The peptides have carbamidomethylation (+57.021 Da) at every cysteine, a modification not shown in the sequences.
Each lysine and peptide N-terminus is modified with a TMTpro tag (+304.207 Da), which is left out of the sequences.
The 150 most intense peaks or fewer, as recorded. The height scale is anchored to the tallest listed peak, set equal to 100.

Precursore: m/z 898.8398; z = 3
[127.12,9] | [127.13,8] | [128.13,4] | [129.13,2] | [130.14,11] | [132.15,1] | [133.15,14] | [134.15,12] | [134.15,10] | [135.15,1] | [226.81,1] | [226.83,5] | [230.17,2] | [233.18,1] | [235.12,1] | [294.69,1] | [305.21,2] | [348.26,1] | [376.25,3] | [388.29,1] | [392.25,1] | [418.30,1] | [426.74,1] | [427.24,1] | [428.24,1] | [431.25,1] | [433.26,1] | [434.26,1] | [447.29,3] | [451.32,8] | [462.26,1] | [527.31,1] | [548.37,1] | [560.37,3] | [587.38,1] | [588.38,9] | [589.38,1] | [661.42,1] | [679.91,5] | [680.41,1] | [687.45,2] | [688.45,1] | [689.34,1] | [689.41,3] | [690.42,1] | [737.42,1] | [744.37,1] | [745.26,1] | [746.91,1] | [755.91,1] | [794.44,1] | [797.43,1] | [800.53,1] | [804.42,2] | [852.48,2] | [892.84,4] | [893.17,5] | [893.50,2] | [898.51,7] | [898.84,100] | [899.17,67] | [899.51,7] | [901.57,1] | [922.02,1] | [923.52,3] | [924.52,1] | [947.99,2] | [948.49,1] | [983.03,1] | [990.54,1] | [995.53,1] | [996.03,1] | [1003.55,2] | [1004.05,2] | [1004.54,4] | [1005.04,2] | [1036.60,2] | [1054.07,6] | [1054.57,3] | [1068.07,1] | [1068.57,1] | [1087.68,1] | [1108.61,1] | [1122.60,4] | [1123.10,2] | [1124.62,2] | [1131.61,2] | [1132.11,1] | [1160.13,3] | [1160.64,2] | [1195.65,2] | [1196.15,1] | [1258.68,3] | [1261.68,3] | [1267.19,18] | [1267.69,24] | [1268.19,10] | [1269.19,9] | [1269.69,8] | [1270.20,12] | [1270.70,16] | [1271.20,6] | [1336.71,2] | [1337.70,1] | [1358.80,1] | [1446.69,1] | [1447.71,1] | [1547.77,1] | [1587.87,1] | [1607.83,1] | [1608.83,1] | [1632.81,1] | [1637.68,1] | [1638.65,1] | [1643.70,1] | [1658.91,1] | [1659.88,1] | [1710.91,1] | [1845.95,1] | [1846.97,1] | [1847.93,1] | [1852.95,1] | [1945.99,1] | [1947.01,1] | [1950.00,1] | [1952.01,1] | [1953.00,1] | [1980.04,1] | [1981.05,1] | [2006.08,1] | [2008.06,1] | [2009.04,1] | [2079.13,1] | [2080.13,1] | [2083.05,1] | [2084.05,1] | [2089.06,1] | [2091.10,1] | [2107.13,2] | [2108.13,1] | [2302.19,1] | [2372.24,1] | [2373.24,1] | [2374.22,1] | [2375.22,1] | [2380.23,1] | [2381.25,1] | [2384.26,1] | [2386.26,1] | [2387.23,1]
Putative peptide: AAIEYAIANDRDSVTLVHK - very high
Precursor mass error: -0.8 ppm
Explained intensity: 69%
Bond coverage: 17 of 18
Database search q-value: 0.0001
Residues the ladder does not order: S13-V14
Peak assignments: 898.84: prec^3, 899.17: prec^3 isotope, 133.15: tag reporter, 134.15: tag reporter, 130.14: tag reporter, 134.15: tag reporter, 127.12: tag reporter, 588.38: y2, 127.13: tag reporter, 451.32: y1, 899.51: prec^3 2nd isotope, 1054.07: b17^2, 893.17: prec-18^3 isotope, 679.91: y9^2, 128.13: tag reporter, 1004.54: b16^2, 892.84: prec-18^3, 1122.60: b18^2, 376.25: b1, 1054.57: b17^2 isotope, 447.29: b2, 689.41: b4, 1160.13: y18^2, 923.52: b6, 560.37: b3, 687.45: y3, 893.50: prec-18^3 2nd isotope, 1123.10: b18^2 isotope, 1005.04: b16^2 isotope, 1036.60: b7, 804.42: b12^2, 305.21: cleaved tag, 2107.13: b17, 947.99: b15^2, 1003.55: y15^2, 1160.64: y18^2 isotope, 1124.62: y17^2, 129.13: tag reporter, 1336.71: b10, 852.48: b5, 1004.05: y15^2 isotope, 1068.07: y16^2, 1087.68: y7, 135.15: tag reporter, 922.02: y14^2, 901.57: y5, 680.41: y9^2 isotope, 800.53: y4, 995.53: b16-18^2, 1068.57: y16^2 isotope, 132.15: tag reporter, 948.49: b15^2 isotope, 1358.80: y9, 2108.13: b17 isotope, 2079.13: a17, 348.26: a1, 1337.70: b10 isotope, 589.38: y2 isotope, 294.69: y2^2, 1658.91: y12, 746.91: b11^2, 996.03: b16-18^2 isotope, 2008.06: b16, 794.44: y11^2, 924.52: b6 isotope, 690.42: b4 isotope, 2006.08: y15, 1607.83: b12, 1608.83: b12 isotope, 737.42: y10^2, 2080.13: a17 isotope, 1587.87: y11, 661.42: a4, 688.45: y3 isotope

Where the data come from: enzyme=trypsin. The instrument in this experiment was Orbitrap Fusion Lumos.